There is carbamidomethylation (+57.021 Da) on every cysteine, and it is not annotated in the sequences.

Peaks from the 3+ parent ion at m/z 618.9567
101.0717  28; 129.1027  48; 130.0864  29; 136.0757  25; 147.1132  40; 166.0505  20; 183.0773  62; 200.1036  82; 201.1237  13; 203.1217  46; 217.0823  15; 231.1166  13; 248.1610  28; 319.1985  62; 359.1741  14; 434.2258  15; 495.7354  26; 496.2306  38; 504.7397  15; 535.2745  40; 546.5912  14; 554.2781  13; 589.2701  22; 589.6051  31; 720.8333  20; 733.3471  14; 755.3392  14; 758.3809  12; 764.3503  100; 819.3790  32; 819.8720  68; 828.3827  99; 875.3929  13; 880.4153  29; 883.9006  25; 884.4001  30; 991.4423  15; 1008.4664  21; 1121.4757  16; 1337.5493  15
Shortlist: {"AQQSYERLDNDTN[Deamidated]ATK": "99%"}
Theoretical neutral mass: 1853.8391 Da
Backbone bonds with an ion: 8 of 15
Protein match: Formin-binding protein 1-like (FNBP1L, Q5T0N5)
Residues: 150-165
Order taken from the database: A1-Q2, Q3-S4, Y5-D9, N10-D11
Peak assignments:
101.0717  28 <immonium Q>; 129.1027  48 <y1-18>; 130.0864  29 <y1-17>; 136.0757  25 <immonium Y>; 147.1132  40 <y1>; 166.0505  20 <unknown>; 183.0773  62 <b2-17>; 200.1036  82 <b2>; 201.1237  13 <unknown>; 203.1217  46 <unknown>; 217.0823  15 <internal DT>; 231.1166  13 <unknown>; 248.1610  28 <y2>; 319.1985  62 <y3>; 359.1741  14 <unknown>; 434.2258  15 <y4>; 495.7354  26 <unknown>; 496.2306  38 <unknown>; 504.7397  15 <unknown>; 535.2745  40 <y5>; 546.5912  14 <unknown>; 554.2781  13 <unknown>; 589.2701  22 <unknown>; 589.6051  31 <unknown>; 720.8333  20 <y12^2>; 733.3471  14 <unknown>; 755.3392  14 <y13-18^2>; 758.3809  12 <unknown>; 764.3503  100 <y7>; 819.3790  32 <y14-18^2>; 819.8720  68 <y14-17^2>; 828.3827  99 <y14^2>; 875.3929  13 <unknown>; 880.4153  29 <unknown>; 883.9006  25 <y15-17^2>; 884.4001  30 <y15-17^2 iso1>; 991.4423  15 <unknown>; 1008.4664  21 <unknown>; 1121.4757  16 <unknown>; 1337.5493  15 <unknown>

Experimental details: Sample source (organism): Homo sapiens. Recorded for this sample: material: colorectal tissue, microdissected cells (FFPE); clinical group: adenoma. Proteins were digested with trypsin. The method of fragmentation was HCD.